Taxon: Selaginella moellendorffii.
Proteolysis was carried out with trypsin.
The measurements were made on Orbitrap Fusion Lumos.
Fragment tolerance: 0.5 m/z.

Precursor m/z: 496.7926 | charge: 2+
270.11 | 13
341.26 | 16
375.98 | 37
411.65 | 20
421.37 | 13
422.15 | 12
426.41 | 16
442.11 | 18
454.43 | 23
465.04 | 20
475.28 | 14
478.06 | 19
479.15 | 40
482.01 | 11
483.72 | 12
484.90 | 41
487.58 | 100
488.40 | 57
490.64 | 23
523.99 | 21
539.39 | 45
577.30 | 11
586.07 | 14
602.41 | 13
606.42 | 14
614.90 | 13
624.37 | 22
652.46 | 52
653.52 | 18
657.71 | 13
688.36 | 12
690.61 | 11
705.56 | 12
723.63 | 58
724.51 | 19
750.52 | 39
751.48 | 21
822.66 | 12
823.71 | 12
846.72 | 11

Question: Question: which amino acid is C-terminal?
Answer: That is lysine (K).

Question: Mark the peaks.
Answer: [(539.39, "y4"), (652.46, "y5"), (723.63, "y6"), (822.66, "y7"), (341.26, "b4"), (454.43, "b5"), (426.41, "a5"), (487.58, "prec-H2O++"), (653.52, "y5 iso1"), (724.51, "y6 iso1")]

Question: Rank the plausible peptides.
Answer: LGVALTQYK
P(correct): 99%

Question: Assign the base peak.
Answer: Ion prec-H2O++ is the peak at m/z 487.58: the whole peptide after loss of water.

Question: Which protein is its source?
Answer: Pentacotripeptide-repeat region of PRORP domain-containing protein (SELMODRAFT_428038, D8T1I0), residues 378 to 386; number of other genes with the same peptide: 1.

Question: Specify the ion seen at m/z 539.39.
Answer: The m/z 539.39 peak is y4, meaning the last 4 residues (TQYK), charge 1+.